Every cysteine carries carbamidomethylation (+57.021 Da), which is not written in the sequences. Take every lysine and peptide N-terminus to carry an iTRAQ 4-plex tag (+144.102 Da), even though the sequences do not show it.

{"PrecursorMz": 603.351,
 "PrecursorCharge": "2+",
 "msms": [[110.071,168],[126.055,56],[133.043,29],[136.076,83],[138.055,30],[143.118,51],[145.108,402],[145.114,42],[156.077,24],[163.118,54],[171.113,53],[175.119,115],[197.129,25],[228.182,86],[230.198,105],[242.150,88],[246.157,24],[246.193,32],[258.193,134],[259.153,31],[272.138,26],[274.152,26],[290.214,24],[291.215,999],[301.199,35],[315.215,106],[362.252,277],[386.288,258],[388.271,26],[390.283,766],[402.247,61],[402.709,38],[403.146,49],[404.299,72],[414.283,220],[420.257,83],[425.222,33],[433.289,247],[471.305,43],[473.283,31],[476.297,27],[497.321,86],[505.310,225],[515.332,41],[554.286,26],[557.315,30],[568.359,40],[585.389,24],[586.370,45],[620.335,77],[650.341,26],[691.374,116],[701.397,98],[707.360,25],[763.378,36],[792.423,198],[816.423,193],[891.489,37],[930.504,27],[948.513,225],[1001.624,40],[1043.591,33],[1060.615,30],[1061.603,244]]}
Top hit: LGVTADDVK - firm
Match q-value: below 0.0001
Organism: Mus musculus
Stretches of unproven order: none
Marked peaks: y1 = 291.22, y2 = 390.28, y3 = 505.31, y4 = 620.34, y5 = 691.37, y6 = 792.42, y7 = 891.49, y8 = 948.51, b1 = 258.19, b2 = 315.22, b3 = 414.28, b4 = 515.33, b5 = 586.37, b6 = 701.40, b7 = 816.42, y8-H2O = 930.50, b4-H2O = 497.32, b5-H2O = 568.36, a1 = 230.20, a3 = 386.29, int(TADD) = 403.15, tag ion = 145.11

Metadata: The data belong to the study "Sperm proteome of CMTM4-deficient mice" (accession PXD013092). The sample is from Mus musculus. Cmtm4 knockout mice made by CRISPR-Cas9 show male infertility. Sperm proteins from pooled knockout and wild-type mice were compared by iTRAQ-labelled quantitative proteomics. Experimental condition: material: sperm; itraq mix: Cmtm4 knockout and wild type. Digested with trypsin. For these measurements the instrument was Q Exactive.